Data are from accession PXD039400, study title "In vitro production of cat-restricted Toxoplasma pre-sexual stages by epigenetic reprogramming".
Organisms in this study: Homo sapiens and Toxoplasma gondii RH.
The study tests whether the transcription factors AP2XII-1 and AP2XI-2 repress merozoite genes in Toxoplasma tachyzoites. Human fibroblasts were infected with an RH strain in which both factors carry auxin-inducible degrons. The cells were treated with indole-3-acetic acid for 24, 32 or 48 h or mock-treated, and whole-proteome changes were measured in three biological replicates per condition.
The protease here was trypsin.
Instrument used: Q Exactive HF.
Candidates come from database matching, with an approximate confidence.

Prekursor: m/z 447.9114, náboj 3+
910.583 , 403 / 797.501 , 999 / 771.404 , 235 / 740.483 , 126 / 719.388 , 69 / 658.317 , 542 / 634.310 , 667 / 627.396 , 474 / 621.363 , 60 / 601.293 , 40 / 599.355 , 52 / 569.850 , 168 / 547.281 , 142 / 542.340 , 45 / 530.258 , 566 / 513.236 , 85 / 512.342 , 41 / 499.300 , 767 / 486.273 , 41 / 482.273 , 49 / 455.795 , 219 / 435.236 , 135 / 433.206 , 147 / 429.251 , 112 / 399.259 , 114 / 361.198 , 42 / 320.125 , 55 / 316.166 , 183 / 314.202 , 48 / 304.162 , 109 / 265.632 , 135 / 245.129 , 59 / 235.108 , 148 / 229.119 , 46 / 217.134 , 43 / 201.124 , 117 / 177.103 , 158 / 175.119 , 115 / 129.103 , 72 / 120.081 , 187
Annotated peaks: 530.26 = y4, 658.32 = y6, 771.40 = y7, 120.08 = Imm-F, 316.17 = int APF, 433.21 = y3, 265.63 = y4^2+, 175.12 = y1, 429.25 = int PFAL, 304.16 = y2, 513.24 = y4-17, 599.36 = int PFALLG, 601.29 = y5
Candidates:
1) AAPFALLGAPEER (firm, 99%)
Chemical formula: C61H96N16O18; Explained intensity: 32%; Bonds covered: 7 of 12; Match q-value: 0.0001; Residues the ladder does not order: A1-L6
Likely interfering peptide: GFDILGIKPVQR (3+), giving 320.13 = b3, 499.30 = y4, 627.40 = y5, 740.48 = y6, 797.50 = y7, 910.58 = y8